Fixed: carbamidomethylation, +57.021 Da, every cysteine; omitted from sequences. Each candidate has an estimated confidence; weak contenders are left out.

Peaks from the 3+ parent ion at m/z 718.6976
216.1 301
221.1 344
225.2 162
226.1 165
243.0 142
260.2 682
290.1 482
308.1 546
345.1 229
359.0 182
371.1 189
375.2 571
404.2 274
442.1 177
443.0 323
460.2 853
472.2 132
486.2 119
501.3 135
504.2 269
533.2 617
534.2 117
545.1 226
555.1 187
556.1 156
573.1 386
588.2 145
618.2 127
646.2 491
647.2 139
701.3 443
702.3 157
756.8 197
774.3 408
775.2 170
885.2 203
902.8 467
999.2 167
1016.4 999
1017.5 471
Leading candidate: not identified
Observed mass: 2153.071 Da

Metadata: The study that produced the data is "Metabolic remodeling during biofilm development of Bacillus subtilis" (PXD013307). Material from Bacillus subtilis subsp. subtilis NCIB 3610 = ATCC 6051 = DSM 10 was analysed. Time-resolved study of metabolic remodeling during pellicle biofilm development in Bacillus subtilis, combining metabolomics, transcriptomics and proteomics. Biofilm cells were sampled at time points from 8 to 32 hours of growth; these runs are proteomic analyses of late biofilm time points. The sample: strain: NCIB 3610; material: pellicle biofilm cells; time: 32 h. For digestion, trypsin was used. MS/MS fragmentation: HCD. Fragment tolerance: 0.5 m/z.